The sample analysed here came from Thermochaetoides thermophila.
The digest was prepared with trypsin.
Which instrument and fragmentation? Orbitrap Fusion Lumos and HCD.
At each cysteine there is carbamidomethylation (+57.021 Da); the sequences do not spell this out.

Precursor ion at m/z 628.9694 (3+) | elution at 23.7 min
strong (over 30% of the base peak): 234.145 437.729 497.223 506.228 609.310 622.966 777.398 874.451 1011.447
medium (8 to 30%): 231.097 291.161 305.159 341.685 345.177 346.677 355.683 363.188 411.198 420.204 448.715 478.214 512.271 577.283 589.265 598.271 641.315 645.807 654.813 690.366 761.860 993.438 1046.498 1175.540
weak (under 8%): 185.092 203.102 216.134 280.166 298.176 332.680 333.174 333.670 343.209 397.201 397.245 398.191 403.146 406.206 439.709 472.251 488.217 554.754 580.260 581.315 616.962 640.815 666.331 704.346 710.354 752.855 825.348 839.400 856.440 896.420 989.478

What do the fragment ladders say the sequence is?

The precursor's neutral mass is 1883.886 Da, given m/z 628.9694 and charge 3+.

y ions read from the C-terminal end; the starting point is water plus a proton (19.018):
y2 234.145: +215.127 = tentatively K + S, order unknown
y3 363.188: +129.043 = E
y4 478.214: +115.026 = D
y5 577.283: +99.069 = V
y6 690.366: +113.083 = L/I
y7 777.398: +87.032 = S
y8 874.451: +97.053 = P
y9 989.478: +115.027 = D
y10 1046.498: +57.020 = G
y11 1175.540: +129.042 = E
Spacing between the final y ion and MH+: 709.35 = an unread stretch

For the b series, read from the N-terminus and start from a proton (1.007):
b ion 343.209: +342.202 = an unread stretch
b ion 472.251: +129.042 = E
b ion 609.310: +137.059 = H
b ion 710.354: +101.044 = T
b ion 839.400: +129.046 = E
b ion 896.420: +57.020 = G
b ion 1011.447: +115.027 = D

From these steps alone: {342.202}EHTEGDPSLVDE{215.127}. L = Leu or Ile.

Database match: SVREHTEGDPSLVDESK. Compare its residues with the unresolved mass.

342.202 Da is SVR, whose residues add up to 342.202.
215.127 Da is SK, whose residues add up to 215.127.
Calculated mass 1883.886 Da; observed 1883.886 Da.

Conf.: 99%
Peaks accounted for: int(PS) at 185.092, y(2)-H2O at 216.134, y(4)-NH3++ at 231.097, y(2) at 234.145, int(PSL-H2O) at 280.166, int(PSL) at 298.176, b(5)++ at 305.159, b(3) at 343.209, y(3)-H2O at 345.177, b(6)-H2O++ at 346.677, b(6)++ at 355.683, y(3) at 363.188, int(PSLV) at 397.245, int(TEGD) at 403.146, b(7)-H2O++ at 411.198, b(7)++ at 420.204, y(8)++ at 437.729, b(8)-H2O++ at 439.709, b(8)++ at 448.715, b(4) at 472.251, y(4) at 478.214, b(9)-H2O++ at 497.223, b(9)++ at 506.228, int(PSLVD) at 512.271, b(10)++ at 554.754, y(5) at 577.283, a(5) at 581.315, b(11)-H2O++ at 589.265, b(11)++ at 598.271, b(5) at 609.310, precursor-H2O+++ at 622.966, int(PSLVDE) at 641.315, b(12)-H2O++ at 645.807, b(12)++ at 654.813, y(6) at 690.366, b(13)++ at 704.346, b(6) at 710.354, b(14)-H2O++ at 752.855, b(14)++ at 761.860, y(7) at 777.398, b(7) at 839.400, y(8)-H2O at 856.440, y(8) at 874.451, b(8) at 896.420, y(9) at 989.478, b(9)-H2O at 993.438, b(9) at 1011.447, y(10) at 1046.498, y(11) at 1175.540